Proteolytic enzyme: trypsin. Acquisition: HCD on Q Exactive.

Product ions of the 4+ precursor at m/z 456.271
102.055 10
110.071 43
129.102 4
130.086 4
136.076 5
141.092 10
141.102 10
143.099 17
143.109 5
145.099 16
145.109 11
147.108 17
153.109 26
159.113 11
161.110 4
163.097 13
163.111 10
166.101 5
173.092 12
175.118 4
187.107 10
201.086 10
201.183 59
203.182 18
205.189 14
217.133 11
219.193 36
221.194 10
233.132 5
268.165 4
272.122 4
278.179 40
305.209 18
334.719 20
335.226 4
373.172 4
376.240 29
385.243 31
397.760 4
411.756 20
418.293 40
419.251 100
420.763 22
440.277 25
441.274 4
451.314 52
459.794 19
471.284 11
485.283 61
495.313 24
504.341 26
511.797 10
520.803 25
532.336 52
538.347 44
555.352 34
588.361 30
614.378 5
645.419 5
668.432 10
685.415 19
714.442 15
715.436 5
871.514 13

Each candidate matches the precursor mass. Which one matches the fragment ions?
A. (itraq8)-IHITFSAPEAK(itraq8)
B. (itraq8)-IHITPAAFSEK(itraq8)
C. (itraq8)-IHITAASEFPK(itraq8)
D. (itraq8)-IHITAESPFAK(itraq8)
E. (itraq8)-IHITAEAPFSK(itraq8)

Option E: (itraq8)-IHITAEAPFSK(itraq8). Compare the matched b and y ions: 7 for A, 7 for B, 8 for C, 9 for D and 12 for E.

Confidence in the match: 0.99
Matched peaks: b6²⁺ = 485.28, y1 = 451.31, y2 = 538.35, imm H = 110.07, b2²⁺ = 278.18, b1 = 418.29, b2 = 555.35, b4²⁺ = 385.24, b4-H2O²⁺ = 376.24, b7²⁺ = 520.80, b5²⁺ = 420.76, b5-H2O²⁺ = 411.76, b3²⁺ = 334.72, y3 = 685.42, whole tag = 305.21, internal-TA = 173.09, b3 = 668.43, b7-H2O²⁺ = 511.80, imm E = 102.06, internal-AE = 201.09, internal-AEA = 272.12, internal-TAEA = 373.17